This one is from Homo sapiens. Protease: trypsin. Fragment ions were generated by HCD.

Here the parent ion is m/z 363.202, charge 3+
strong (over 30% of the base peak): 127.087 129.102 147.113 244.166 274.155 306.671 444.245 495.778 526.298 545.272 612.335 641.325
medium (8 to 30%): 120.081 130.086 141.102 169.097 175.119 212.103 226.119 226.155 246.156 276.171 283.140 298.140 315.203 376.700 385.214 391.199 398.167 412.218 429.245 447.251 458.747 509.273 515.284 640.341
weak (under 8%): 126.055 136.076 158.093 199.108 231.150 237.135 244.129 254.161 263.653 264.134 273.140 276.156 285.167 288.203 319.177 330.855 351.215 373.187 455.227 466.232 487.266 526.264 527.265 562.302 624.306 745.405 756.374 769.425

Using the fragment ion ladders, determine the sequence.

A precursor at m/z 363.202 with charge 3+ means a neutral mass of 1086.584 Da.

With water plus a proton (19.018) as the starting point, the y ladder from the C-terminus reads:
y1 147.113: +128.095 = K
y2 244.166: +97.053 = P
y3 315.203: +71.037 = A
y4 429.245: +114.042 = N
y5 526.298: +97.053 = P
y6 641.325: +115.027 = D
y7 769.425: +128.100 = K
What is left from the last y ion to MH+: 318.17 = a gap, not read here

b fragments, read from the N-terminus, starting with one proton (1.007):
b? 319.177: +318.170 = a gap, not read here
b? 562.302: +243.125 = possibly D + K, or R + S

The steps fix <318.170>KDPNAPK, where a mass stands for residues that they leave open.

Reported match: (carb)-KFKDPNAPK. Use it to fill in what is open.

(carb)-KF accounts for the 318.170 gap (calc. 318.169).
Its calculated mass is 1086.582 Da, and the precursor gives 1086.584.

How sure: secure, 99%
Fragment assignments: 120.081 -> immonium F | 129.102 -> y1-H2O | 130.086 -> y1-NH3 | 147.113 -> y1 | 226.155 -> y2-H2O | 244.166 -> y2 | 263.653 -> y5²⁺ | 273.140 -> b4-NH3²⁺ | 283.140 -> int PNA | 315.203 -> y3 | 319.177 -> b2 | 376.700 -> y7-NH3²⁺ | 385.214 -> y7²⁺ | 391.199 -> int FKD | 398.167 -> int DPNA | 412.218 -> y4-NH3 | 429.245 -> y4 | 455.227 -> int KDPN | 458.747 -> y8²⁺ | 509.273 -> y5-NH3 | 526.298 -> y5 | 545.272 -> b4-NH3 | 562.302 -> b4 | 641.325 -> y6 | 756.374 -> b6-NH3 | 769.425 -> y7